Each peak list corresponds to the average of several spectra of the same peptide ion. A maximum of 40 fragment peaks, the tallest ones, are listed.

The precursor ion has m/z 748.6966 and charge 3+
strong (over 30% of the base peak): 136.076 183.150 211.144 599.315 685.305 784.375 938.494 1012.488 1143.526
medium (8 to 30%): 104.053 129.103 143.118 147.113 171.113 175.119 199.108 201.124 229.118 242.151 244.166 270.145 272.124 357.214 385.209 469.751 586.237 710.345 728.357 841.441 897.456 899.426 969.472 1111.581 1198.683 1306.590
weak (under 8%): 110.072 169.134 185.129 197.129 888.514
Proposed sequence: GQY[+43.0058]GHVVIDMYPLEPGSNPK (prob. 0.99)
PTMs: carbamylation on Y3
Formula: C100H150N26O31S
Monoisotopic mass: 2243.0681 Da
Explained intensity: 79%
Bond coverage: 12 of 19
Species: Escherichia coli
Stretches of unproven order: G1-H5, P15-N18
Assignments: y1 = 147.113, y2 = 244.166, y6 = 599.315, y7 = 728.357, y8 = 841.441, y9 = 938.494, y9++ = 469.751, b5 = 586.237, b6 = 685.305, b7 = 784.375, b8 = 897.456, b9 = 1012.488, b10 = 1143.526, b11 = 1306.590, y1-H2O = 129.103, y7-H2O = 710.345, internal-PL-CO = 183.150, internal-ID-CO = 201.124, internal-PL = 211.144, internal-ID = 229.118, M immonium = 104.053, H immonium = 110.072, Y immonium = 136.076

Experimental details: Species sampled: Escherichia coli. The fragmentation method was HCD.